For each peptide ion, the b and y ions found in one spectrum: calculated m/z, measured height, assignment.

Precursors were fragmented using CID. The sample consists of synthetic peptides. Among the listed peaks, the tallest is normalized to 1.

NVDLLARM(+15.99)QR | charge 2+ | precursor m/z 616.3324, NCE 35
175.119;0.012[y1] 214.119;0.054[b2]
303.178;0.030[y2] 329.146;0.081[b3]
339.179;0.009[y5++] 391.730;0.004[b7++]
395.721;0.022[y6++] 442.230;0.060[b4]
450.213;0.042[y3] 452.263;1.000[y7++]
465.247;0.003[b8++] 509.777;0.065[y8++]
529.277;0.002[b9++] 555.314;0.078[b5]
559.311;0.036[y9++] 626.351;0.015[b6]
677.351;0.010[y5] 782.452;0.068[b7]
790.435;0.005[y6] 903.519;0.004[y7]
929.487;0.015[b8] 1018.546;0.005[y8]
1057.546;0.068[b9]

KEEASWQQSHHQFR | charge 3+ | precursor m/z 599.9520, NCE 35
175.119;0.010[y1] 194.097;0.001[b3++]
258.145;0.014[b2] 273.132;0.001[b5++]
294.156;0.030[y4++] 322.187;0.038[y2]
362.686;0.042[y5++] 366.172;0.005[b6++]
387.187;0.010[b3] 406.202;0.019[y6++]
430.201;0.007[b7++] 450.246;0.086[y3]
458.225;0.014[b4] 470.231;0.014[y7++]
494.230;0.006[b8++] 534.260;0.015[y8++]
537.746;0.009[b9++] 545.257;0.027[b5]
587.305;0.178[y4] 606.276;0.005[b10++]
627.300;0.065[y9++] 670.816;0.163[y10++]
674.805;0.026[b11++] 706.334;0.238[y11++]
724.364;0.071[y5] 731.336;0.029[b6]
770.856;0.526[y12++] 811.396;0.077[y6]
812.369;0.069[b13++] 835.377;1.000[y13++]
859.394;0.018[b7] 939.454;0.046[y7]
987.453;0.009[b8] 1067.513;0.017[y8]
1074.485;0.013[b9] 1211.544;0.008[b10]
1253.592;0.003[y9] 1340.624;0.001[y10]
1348.603;0.006[b11] 1411.661;0.001[y11]

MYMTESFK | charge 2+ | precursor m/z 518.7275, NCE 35
147.113;0.001[y1] 294.181;0.010[y2]
295.111;0.292[b2] 306.155;0.001[y5++]
371.676;0.012[y6++] 381.213;0.037[y3]
426.152;0.058[b3] 453.207;0.011[y7++]
510.256;0.126[y4] 527.199;0.007[b4]
611.304;0.226[y5] 656.242;0.011[b5]
742.344;1.000[y6] 743.274;0.326[b6]
890.342;0.008[b7] 905.407;0.274[y7]

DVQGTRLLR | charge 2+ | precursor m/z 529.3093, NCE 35
175.119;0.051[y1] 215.103;0.021[b2]
279.198;0.002[y4++] 288.203;0.025[y2]
329.169;0.004[b6++] 329.722;0.004[y5++]
343.161;0.009[b3] 358.232;0.023[y6++]
400.183;0.022[b4] 401.287;0.035[y3]
422.262;0.046[y7++] 442.253;0.005[b8++]
471.796;1.000[y8++] 501.230;0.017[b5]
557.388;0.006[y4] 657.331;0.021[b6]
658.436;0.010[y5] 715.457;0.016[y6]
770.416;0.025[b7] 843.516;0.008[y7]
883.500;0.130[b8] 942.584;0.001[y8]

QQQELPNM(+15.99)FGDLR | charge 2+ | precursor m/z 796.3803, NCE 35
257.124;0.010[b2] 288.203;0.044[y2]
385.183;0.012[b3] 403.230;0.009[y3]
460.251;0.052[y4] 483.229;0.013[y8++]
514.226;0.026[b4] 539.771;0.014[y9++]
604.292;0.006[y10++] 607.320;0.047[y5]
627.310;0.086[b5] 668.322;0.030[y11++]
724.362;0.003[b6] 732.351;0.010[y12++]
754.355;0.019[y6] 838.405;0.001[b7]
868.398;0.016[y7] 965.451;1.000[y8]
985.441;0.009[b8] 1078.535;0.174[y9]
1132.509;0.011[b9] 1189.531;0.006[b10]
1207.578;0.041[y10] 1304.558;0.029[b11]
1335.636;0.044[y11] 1417.642;0.012[b12]

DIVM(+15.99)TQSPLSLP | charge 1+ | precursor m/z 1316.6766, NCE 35
475.222;0.014[b4] 526.324;0.015[y5]
613.356;0.010[y6] 704.328;0.007[b6]
791.360;0.018[b7] 842.462;0.003[y8]
989.497;0.021[y9] 1001.497;0.042[b9]
1088.529;0.102[b10] 1088.566;0.102[y10]
1201.613;1.000[b11] 1201.650;1.000[y11]

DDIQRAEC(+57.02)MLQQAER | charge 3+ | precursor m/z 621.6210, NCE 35
175.119;0.011[y1] 231.061;0.027[b2]
252.132;0.014[y4++] 304.162;0.181[y2]
316.162;0.076[y5++] 344.145;0.051[b3]
350.175;0.003[b6++] 372.704;0.103[y6++]
375.199;0.349[y3] 414.696;0.075[b7++]
438.224;0.064[y7++] 472.204;0.058[b4]
494.711;0.238[b8++] 503.257;0.605[y4]
518.239;0.203[y8++] 560.232;0.918[b9++]
582.760;0.104[y9++] 616.774;0.002[b10++]
628.305;0.048[b5] 631.316;1.000[y5]
680.803;0.644[b11++] 696.330;0.166[y11++]
699.342;0.078[b6] 744.400;0.631[y6]
744.832;0.631[b12++] 760.359;0.340[y12++]
780.351;0.632[b13++] 816.901;0.211[y13++]
828.385;0.196[b7] 844.872;0.507[b14++]
874.414;0.025[y14++] 875.440;0.142[y7]
988.415;0.117[b8] 1035.471;0.056[y8]
1119.456;0.196[b9] 1232.540;0.109[b10]
1235.551;0.006[y10] 1360.598;0.024[b11]

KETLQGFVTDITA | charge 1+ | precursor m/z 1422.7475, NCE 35
419.214;0.003[y4] 472.277;0.013[b4]
520.261;0.009[y5] 600.335;0.059[b5]
619.330;0.006[y6] 657.357;0.030[b6]
766.398;0.004[y7] 804.425;0.129[b7]
823.420;0.007[y8] 903.493;0.323[b8]
951.478;0.031[y9] 1004.541;0.165[b9]
1064.562;0.014[y10] 1119.568;0.756[b10]
1165.610;0.009[y11] 1232.652;1.000[b11]
1294.652;0.011[y12] 1333.700;0.495[b12]

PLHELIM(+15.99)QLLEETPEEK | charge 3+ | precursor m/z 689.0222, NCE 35
203.103;0.003[y3++] 211.144;0.008[b2]
239.126;0.006[b4++] 251.629;0.011[y4++]
276.155;0.069[y2] 295.668;0.006[b5++]
302.153;0.007[y5++] 348.203;0.034[b3]
352.211;0.006[b6++] 366.674;0.007[y6++]
405.198;0.017[y3] 425.728;0.022[b7++]
431.195;0.037[y7++] 477.246;0.037[b4]
487.737;0.050[y8++] 489.758;0.443[b8++]
502.251;0.388[y4] 544.280;0.052[y9++]
546.299;0.639[b9++] 590.330;0.086[b5]
603.298;1.000[y5] 608.309;0.038[y10++]
667.363;0.487[b11++] 681.826;0.041[y11++]
703.414;0.123[b6] 732.341;0.666[y6]
738.369;0.031[y12++] 782.408;0.413[b13++]
794.911;0.031[y13++] 850.449;0.080[b7]
859.432;0.035[y14++] 861.384;0.748[y7]
895.456;0.087[b15++] 927.961;0.060[y15++]
959.977;0.079[b16++] 974.468;0.546[y8]
978.508;0.136[b8] 1087.552;0.059[y9]
1091.592;0.126[b9] 1204.676;0.034[b10]
1215.610;0.015[y10] 1333.718;0.002[b11]
1563.809;0.008[b13]